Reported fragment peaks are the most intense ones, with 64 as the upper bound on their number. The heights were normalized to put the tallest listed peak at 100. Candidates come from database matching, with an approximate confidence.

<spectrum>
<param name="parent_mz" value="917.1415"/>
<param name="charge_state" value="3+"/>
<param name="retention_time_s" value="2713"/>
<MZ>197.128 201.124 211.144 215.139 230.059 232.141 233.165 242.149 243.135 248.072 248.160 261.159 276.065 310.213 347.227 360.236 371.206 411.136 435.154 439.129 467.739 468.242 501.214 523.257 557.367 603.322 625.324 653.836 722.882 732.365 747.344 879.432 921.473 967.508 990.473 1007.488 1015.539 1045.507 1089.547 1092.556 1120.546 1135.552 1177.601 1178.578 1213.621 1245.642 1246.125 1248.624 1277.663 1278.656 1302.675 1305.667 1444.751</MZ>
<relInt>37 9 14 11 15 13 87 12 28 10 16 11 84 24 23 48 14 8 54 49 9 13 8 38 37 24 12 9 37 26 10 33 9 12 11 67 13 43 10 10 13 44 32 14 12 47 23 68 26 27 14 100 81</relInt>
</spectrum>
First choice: FLPYRDTNLGQPVIQQFEQDGRK (strong)
Chemical formula: C123H189N35O37 | Precursor mass error: +1.6 ppm | Matched intensity: 55% | Protein match: Tissue factor (F3, P20352) | Residues: 132-154 | Precursor neutral mass: 2748.403 Da | Order not fixed by the main ion series: F1-L2, P3-N8, L9-G10, P12-V13, Q19-D20, G21-K23
Marked peaks: 197.128 [internal PV]; 211.144 [internal LP]; 233.165 [a2]; 242.149 [internal IQ]; 261.159 [b2]; 310.213 [internal PVI]; 360.236 [y3]; 603.322 [y5]; 722.882 [y12²⁺]; 732.365 [y6]; 747.344 [internal PYRDTN]; 879.432 [y7]; 990.473 [b8-NH3]; 1007.488 [b8]; 1135.552 [y9]; 1177.601 [b10]; 1248.624 [y10]; 1277.663 [a11]; 1278.656 [a11 M+1]; 1305.667 [b11]; 1444.751 [y12]

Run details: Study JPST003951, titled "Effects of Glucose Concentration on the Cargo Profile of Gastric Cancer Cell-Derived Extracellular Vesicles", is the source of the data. This one is from Mus musculus. Digestion was done with trypsin. MS instrument: Q Exactive.